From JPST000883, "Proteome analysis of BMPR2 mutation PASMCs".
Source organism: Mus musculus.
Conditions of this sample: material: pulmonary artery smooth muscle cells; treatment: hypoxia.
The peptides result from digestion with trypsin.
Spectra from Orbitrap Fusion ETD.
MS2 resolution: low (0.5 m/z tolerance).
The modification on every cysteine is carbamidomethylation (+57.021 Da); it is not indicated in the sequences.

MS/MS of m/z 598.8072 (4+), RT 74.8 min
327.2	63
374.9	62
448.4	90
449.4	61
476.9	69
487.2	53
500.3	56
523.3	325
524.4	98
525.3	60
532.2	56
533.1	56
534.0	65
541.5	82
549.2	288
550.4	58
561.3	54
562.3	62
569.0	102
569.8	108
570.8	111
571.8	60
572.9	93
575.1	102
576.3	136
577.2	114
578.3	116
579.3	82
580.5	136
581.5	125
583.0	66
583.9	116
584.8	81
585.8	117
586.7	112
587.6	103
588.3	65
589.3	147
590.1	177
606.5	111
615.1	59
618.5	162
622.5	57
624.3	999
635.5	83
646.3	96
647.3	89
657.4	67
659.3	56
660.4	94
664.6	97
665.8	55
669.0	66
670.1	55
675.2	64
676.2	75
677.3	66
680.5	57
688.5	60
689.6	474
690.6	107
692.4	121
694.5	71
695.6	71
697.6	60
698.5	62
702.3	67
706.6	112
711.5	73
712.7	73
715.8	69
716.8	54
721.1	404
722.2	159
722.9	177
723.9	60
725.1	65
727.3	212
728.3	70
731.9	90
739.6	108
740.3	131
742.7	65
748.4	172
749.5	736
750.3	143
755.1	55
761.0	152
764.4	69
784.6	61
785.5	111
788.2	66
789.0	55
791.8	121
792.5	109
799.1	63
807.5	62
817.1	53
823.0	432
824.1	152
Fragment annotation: 702.3 = y5+ | 692.4 = y12++ | 721.1 = y13++ +G | 749.5 = y14++ +G | 823.0 = y15++ +F | 624.3 = y17+++ +PQ | 689.6 = y19+++ +PV | 327.2 = b3+ +INV | 523.3 = b5+ +PV | 748.4 = b7+ +PQ | 524.4 = b5+ isotope
Top hit: INVPVPQFGGGDPADIIHDFQR - fairly confident, 90%
Modifications: none
Elemental formula: C108H162N30O32
Theoretical neutral mass: 2391.1971 Da
Error: +1.1 ppm
Matched intensity: 33%
Bond coverage: 7 of 21
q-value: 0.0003
From protein: Integral membrane protein 2C (Itm2c, Q91VK4)
Taxon: Mus musculus
Order taken from the database: I1-V3, P4-V5, P6-Q7, G11-I17, H18-R22